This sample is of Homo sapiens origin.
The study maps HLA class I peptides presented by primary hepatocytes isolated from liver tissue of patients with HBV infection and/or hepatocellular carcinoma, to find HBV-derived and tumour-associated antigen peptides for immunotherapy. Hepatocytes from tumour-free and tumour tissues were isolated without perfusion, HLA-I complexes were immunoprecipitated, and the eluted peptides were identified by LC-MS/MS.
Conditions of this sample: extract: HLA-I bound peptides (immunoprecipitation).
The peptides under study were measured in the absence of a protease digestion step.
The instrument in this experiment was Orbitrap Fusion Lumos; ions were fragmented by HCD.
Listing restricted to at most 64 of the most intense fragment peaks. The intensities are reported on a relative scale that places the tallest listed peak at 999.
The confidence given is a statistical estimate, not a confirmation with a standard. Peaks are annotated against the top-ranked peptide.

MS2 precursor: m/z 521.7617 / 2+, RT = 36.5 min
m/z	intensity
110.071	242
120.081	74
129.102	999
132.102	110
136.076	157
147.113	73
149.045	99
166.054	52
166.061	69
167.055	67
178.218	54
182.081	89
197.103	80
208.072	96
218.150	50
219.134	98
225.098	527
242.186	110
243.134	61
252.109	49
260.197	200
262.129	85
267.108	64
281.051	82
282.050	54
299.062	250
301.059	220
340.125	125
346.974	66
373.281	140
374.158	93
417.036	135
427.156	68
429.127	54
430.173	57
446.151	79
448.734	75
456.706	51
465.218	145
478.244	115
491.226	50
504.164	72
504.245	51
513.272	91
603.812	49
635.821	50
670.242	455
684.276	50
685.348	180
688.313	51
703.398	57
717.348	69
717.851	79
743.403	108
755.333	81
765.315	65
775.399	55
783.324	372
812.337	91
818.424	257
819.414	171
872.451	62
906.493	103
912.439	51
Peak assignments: 110.071 is imm(H), 132.102 is y1, 197.103 is a2, 225.098 is b2, 242.186 is y2-18, 260.197 is y2, 340.125 is b3, 373.281 is y3, 427.156 is b4, 446.151 is int DSQD, 478.244 is y8^2, 670.242 is b6, 703.398 is y6, 755.333 is a7, 765.315 is b7-18, 783.324 is b7, 818.424 is y7
Rank 1: SHDSQDLKI, probability 0.99
PTMs: none | Elemental formula: C43H71N13O17 | Bonds covered: 7 of 8 | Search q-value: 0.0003 | Taxon: Homo sapiens | Neutral mass: 1041.509 Da